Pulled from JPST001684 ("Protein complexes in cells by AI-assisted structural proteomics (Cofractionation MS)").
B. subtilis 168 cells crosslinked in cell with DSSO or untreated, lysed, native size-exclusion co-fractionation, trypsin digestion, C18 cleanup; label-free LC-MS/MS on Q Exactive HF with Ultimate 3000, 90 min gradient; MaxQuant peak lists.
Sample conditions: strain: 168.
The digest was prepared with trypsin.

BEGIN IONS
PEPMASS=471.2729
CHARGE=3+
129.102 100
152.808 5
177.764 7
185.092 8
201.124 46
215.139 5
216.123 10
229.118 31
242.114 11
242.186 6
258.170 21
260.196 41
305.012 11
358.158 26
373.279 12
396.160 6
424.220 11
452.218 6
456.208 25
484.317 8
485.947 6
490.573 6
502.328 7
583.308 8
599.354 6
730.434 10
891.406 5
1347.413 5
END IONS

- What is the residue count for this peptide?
  The peptide has 13 residues.

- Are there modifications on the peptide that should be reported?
  No modification to report.

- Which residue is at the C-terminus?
  Leucine or isoleucine, i.e. L/I.

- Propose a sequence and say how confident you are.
  1. LDLPSGVDIEIKL	0.99

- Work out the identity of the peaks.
  260.196 [y2], 373.279 [y3], 502.328 [y4], 730.434 [y6], 229.118 [b2], 583.308 [b6], 242.186 [y2-H2O], 484.317 [y4-H2O], 201.124 [a2], 242.114 [int. PSG], 358.158 [int. DIE], 456.208 [int. PSGVD]

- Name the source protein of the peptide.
  Small ribosomal subunit protein uS10 (rpsJ, P21471), residues 90 to 102.